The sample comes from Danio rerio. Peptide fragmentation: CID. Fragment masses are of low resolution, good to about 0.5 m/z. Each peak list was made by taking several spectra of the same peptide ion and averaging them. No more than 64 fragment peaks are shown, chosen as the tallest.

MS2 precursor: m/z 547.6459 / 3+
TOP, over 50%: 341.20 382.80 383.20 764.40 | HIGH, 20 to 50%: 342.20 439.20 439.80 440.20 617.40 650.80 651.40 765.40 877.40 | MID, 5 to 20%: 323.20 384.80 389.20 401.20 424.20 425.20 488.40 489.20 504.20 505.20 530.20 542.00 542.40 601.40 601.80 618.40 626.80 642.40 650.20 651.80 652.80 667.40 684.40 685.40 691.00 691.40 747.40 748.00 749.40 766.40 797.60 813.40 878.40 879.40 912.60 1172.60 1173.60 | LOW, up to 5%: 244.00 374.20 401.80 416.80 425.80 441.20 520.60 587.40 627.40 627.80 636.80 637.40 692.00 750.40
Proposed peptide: FLKPFM[Oxidation]PPNLVPPK - 98%
PTMs: oxidation on M6
Formula: C81H125N17O17S
Calculated monoisotopic mass: 1639.9160 Da
Residues the ladder does not order: F1-L2, P4-P7, N9-L10, P12-K14
Peak labels: y(3)-H2O at 323.20, y(3) at 341.20, y(7) 2+ at 382.80, b(3) at 389.20, b(7) 2+ at 439.20, y(4) at 440.20, y(4) iso1 at 441.20, b(10) 2+ at 601.40, y(11) 2+ at 626.80, b(11) 2+ at 650.80, y(6) at 667.40, y(12) 2+ at 691.00, y(7) at 764.40, y(7) iso1 at 765.40, b(7) at 877.40, b(7) iso1 at 878.40